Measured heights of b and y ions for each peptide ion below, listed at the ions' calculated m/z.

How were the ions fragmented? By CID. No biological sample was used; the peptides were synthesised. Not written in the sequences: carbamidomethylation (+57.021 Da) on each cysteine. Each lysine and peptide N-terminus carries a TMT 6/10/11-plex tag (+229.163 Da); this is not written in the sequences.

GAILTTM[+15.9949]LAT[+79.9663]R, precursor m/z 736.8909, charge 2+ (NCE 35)
Masse 287.192, Int. 2 (b1)
Masse 358.229, Int. 5 (b2)
Masse 427.170, Int. 1 (y3)
Masse 471.313, Int. 10 (b3)
Masse 501.738, Int. 3 (y8++)
Masse 540.254, Int. 5 (y4)
Masse 584.397, Int. 8 (b4)
Masse 593.799, Int. 6 (y10++)
Masse 685.445, Int. 7 (b5)
Masse 687.290, Int. 100 (y5)
Masse 786.492, Int. 37 (b6)
Masse 788.337, Int. 3 (y6)
Masse 889.385, Int. 4 (y7)
Masse 933.528, Int. 7 (b7)
Masse 1002.469, Int. 4 (y8)
Masse 1046.612, Int. 4 (b8)
Masse 1115.553, Int. 2 (y9)
Masse 1117.649, Int. 9 (b9)

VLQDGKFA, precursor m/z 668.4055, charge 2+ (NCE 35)
Masse 329.239, Int. 24 (b1)
Masse 442.323, Int. 17 (b2)
Masse 550.347, Int. 32 (b6++)
Masse 570.381, Int. 15 (b3)
Masse 594.381, Int. 3 (y3)
Masse 623.882, Int. 38 (b7++)
Masse 651.403, Int. 100 (y4)
Masse 685.408, Int. 87 (b4)
Masse 742.430, Int. 2 (b5)
Masse 766.430, Int. 17 (y5)
Masse 894.488, Int. 18 (y6)
Masse 1007.572, Int. 41 (y7)

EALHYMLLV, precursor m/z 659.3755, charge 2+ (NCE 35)
Masse 340.700, Int. 3 (b4++)
Masse 422.232, Int. 14 (b5++)
Masse 487.752, Int. 34 (b6++)
Masse 543.334, Int. 4 (b3)
Masse 544.294, Int. 100 (b7++)
Masse 600.836, Int. 57 (b8++)
Masse 680.393, Int. 4 (b4)
Masse 843.456, Int. 2 (b5)
Masse 974.497, Int. 2 (b6)

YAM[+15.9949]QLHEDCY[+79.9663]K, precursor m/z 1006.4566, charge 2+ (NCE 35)
Masse 376.276, Int. 13 (y1)
Masse 393.234, Int. 19 (b1)
Masse 464.271, Int. 25 (b2)
Masse 580.736, Int. 1 (y6++)
Masse 611.306, Int. 12 (b3)
Masse 617.292, Int. 1 (b8++)
Masse 619.305, Int. 8 (y2)
Masse 697.308, Int. 1 (b9++)
Masse 701.307, Int. 3 (y8++)
Masse 739.365, Int. 23 (b4)
Masse 774.825, Int. 4 (y9++)
Masse 779.336, Int. 81 (y3)
Masse 810.343, Int. 19 (y10++)
Masse 818.822, Int. 2 (b10++)
Masse 852.449, Int. 51 (b5)
Masse 894.363, Int. 58 (y4)
Masse 989.508, Int. 46 (b6)
Masse 1023.406, Int. 11 (y5)
Masse 1118.550, Int. 33 (b7)
Masse 1160.464, Int. 68 (y6)
Masse 1233.577, Int. 100 (b8)
Masse 1273.549, Int. 31 (y7)
Masse 1393.608, Int. 3 (b9)
Masse 1401.607, Int. 2 (y8)
Masse 1548.643, Int. 7 (y9)
Masse 1619.680, Int. 9 (y10)
Masse 1636.637, Int. 6 (b10)

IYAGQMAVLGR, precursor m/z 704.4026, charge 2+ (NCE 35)
Masse 232.140, Int. 5 (y2)
Masse 343.254, Int. 51 (b1)
Masse 345.224, Int. 5 (y3)
Masse 444.293, Int. 8 (y4)
Masse 506.318, Int. 33 (b2)
Masse 515.330, Int. 5 (y5)
Masse 533.279, Int. 3 (y10++)
Masse 577.355, Int. 28 (b3)
Masse 634.376, Int. 3 (b4)
Masse 646.370, Int. 10 (y6)
Masse 762.435, Int. 28 (b5)
Masse 774.429, Int. 5 (y7)
Masse 831.451, Int. 31 (y8)
Masse 893.475, Int. 10 (b6)
Masse 902.488, Int. 31 (y9)
Masse 964.512, Int. 26 (b7)
Masse 1063.581, Int. 26 (b8)
Masse 1065.551, Int. 100 (y10)
Masse 1176.665, Int. 8 (b9)
Masse 1233.686, Int. 10 (b10)

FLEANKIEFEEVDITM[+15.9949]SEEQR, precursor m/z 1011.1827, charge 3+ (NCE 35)
Masse 377.239, Int. 17 (b1)
Masse 581.355, Int. 50 (b6++)
Masse 619.365, Int. 33 (b3)
Masse 637.897, Int. 17 (b7++)
Masse 702.419, Int. 100 (b8++)
Masse 775.953, Int. 33 (b9++)
Masse 840.474, Int. 100 (b10++)
Masse 896.378, Int. 33 (y7)
Masse 904.995, Int. 50 (b11++)
Masse 954.530, Int. 83 (b12++)
Masse 1068.585, Int. 50 (b14++)
Masse 1119.109, Int. 17 (b15++)
Masse 1124.489, Int. 17 (y9)
Masse 1223.557, Int. 17 (y10)
Masse 1352.600, Int. 17 (y11)
Masse 1429.214, Int. 17 (b20++)

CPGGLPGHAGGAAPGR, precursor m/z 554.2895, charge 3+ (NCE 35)
Masse 175.119, Int. 4 (y1)
Masse 264.648, Int. 11 (y6++)
Masse 329.193, Int. 8 (y3)
Masse 390.201, Int. 9 (b1)
Masse 397.207, Int. 28 (y9++)
Masse 400.230, Int. 8 (y4)
Masse 425.718, Int. 7 (y10++)
Masse 471.267, Int. 9 (y5)
Masse 474.244, Int. 58 (y11++)
Masse 487.254, Int. 6 (b2)
Masse 503.261, Int. 68 (b8++)
Masse 528.289, Int. 26 (y6)
Masse 530.786, Int. 18 (y12++)
Masse 538.779, Int. 71 (b9++)
Masse 544.275, Int. 7 (b3)
Masse 559.297, Int. 1 (y13++)
Masse 567.290, Int. 13 (b10++)
Masse 585.310, Int. 100 (y7)
Masse 587.807, Int. 2 (y14++)
Masse 595.801, Int. 9 (b11++)
Masse 601.297, Int. 19 (b4)
Masse 631.319, Int. 15 (b12++)
Masse 636.334, Int. 16 (y15++)
Masse 656.347, Int. 73 (y8)
Masse 666.838, Int. 23 (b13++)
Masse 714.381, Int. 84 (b5)
Masse 715.364, Int. 31 (b14++)
Masse 743.875, Int. 6 (b15++)
Masse 793.406, Int. 4 (y9)
Masse 850.428, Int. 5 (y10)
Masse 868.455, Int. 24 (b7)
Masse 947.481, Int. 6 (y11)

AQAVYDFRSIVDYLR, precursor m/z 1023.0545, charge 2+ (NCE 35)
Masse 301.207, Int. 2 (b1)
Masse 429.266, Int. 7 (b2)
Masse 433.243, Int. 1 (y7++)
Masse 451.266, Int. 44 (y3)
Masse 500.303, Int. 10 (b3)
Masse 566.293, Int. 2 (y4)
Masse 584.827, Int. 6 (y9++)
Masse 599.371, Int. 15 (b4)
Masse 634.335, Int. 2 (b9++)
Masse 665.362, Int. 1 (y5)
Masse 690.877, Int. 2 (b10++)
Masse 740.411, Int. 1 (b11++)
Masse 762.435, Int. 11 (b5)
Masse 773.407, Int. 1 (y12++)
Masse 778.446, Int. 4 (y6)
Masse 797.925, Int. 21 (b12++)
Masse 808.925, Int. 2 (y13++)
Masse 865.478, Int. 9 (y7)
Masse 872.954, Int. 1 (y14++)
Masse 877.462, Int. 100 (b6)
Masse 879.457, Int. 11 (b13++)
Masse 935.999, Int. 11 (b14++)
Masse 1168.647, Int. 53 (y9)
Masse 1180.631, Int. 4 (b8)
Masse 1267.663, Int. 2 (b9)
Masse 1283.674, Int. 3 (y10)
Masse 1380.747, Int. 2 (b10)
Masse 1446.738, Int. 2 (y11)
Masse 1479.816, Int. 3 (b11)
Masse 1594.843, Int. 66 (b12)
Masse 1757.906, Int. 2 (b13)
Masse 1870.990, Int. 6 (b14)